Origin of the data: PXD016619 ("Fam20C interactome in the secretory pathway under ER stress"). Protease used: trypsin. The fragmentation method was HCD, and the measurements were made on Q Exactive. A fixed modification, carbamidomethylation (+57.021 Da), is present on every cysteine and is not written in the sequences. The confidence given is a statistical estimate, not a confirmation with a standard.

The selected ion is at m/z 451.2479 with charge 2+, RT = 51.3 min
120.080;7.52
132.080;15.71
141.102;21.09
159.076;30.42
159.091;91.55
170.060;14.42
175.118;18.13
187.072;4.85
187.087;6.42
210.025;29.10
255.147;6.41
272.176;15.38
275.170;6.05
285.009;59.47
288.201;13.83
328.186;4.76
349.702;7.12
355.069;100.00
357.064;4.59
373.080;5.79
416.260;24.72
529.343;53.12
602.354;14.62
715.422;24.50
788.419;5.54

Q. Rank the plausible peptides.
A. DAWLQLR
Confidence in the match: high, 99%

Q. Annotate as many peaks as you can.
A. 159.08 (a2); 159.09 (imm W); 175.12 (y1); 187.07 (b2); 288.20 (y2); 349.70 (y5-NH3(2+)); 416.26 (y3); 529.34 (y4); 715.42 (y5)

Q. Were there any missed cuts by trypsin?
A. No, none.